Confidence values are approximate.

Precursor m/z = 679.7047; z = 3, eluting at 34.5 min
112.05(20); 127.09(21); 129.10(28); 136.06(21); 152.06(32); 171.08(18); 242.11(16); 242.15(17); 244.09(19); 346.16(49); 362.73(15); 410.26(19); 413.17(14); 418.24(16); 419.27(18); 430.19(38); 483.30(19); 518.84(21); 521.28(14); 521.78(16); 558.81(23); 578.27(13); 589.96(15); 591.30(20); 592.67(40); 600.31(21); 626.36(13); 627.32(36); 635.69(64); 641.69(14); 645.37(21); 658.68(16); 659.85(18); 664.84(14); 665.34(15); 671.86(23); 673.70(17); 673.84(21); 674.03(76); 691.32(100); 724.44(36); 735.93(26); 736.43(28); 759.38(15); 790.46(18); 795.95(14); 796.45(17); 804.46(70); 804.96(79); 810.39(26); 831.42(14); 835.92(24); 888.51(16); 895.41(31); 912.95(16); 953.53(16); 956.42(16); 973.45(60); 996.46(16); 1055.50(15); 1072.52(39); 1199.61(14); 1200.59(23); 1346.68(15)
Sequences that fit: {"IQRTPKIQVYSRHPAEN": "high, 99%"}
Modifications: none
Molecular formula: C89H145N29O26
Theoretical neutral mass: 2036.0916 Da
Matched intensity: 43%
Bonds covered: 9 of 16
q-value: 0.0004
Source protein: Beta-2-microglobulin (B2M, P61769)
Residues the ladder does not order: I1-Q2, R3-K6, S11-R12, P14-A15, E16-N17
Peak identities: 242.15 (b2), 244.09 (y2-H2O), 362.73 (b6++), 410.26 (b7-H2O++), 413.17 (y4-NH3), 419.27 (b7++), 430.19 (y4), 483.30 (b8++), 673.70 (precursor-H2O+++), 674.03 (precursor-NH3+++), 724.44 (b6), 735.93 (b12++), 736.43 (b12++ isotope), 795.95 (b13-NH3++), 796.45 (b13-NH3++ isotope), 804.46 (b13++), 804.96 (b13++ isotope), 810.39 (y7), 888.51 (b15++), 956.42 (y8-NH3), 973.45 (y8), 1055.50 (y9-NH3), 1072.52 (y9), 1200.59 (y10)

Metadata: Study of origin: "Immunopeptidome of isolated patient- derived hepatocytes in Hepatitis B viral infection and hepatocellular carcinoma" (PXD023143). Origin (species): Homo sapiens. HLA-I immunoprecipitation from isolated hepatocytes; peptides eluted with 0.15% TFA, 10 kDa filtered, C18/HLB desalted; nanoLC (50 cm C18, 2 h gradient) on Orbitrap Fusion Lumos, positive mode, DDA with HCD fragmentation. Sample conditions: extract: HLA-I bound peptides (immunoprecipitation). Data were acquired on peptides that had not been treated with a protease. Precursors were fragmented using HCD; instrument: Orbitrap Fusion Lumos.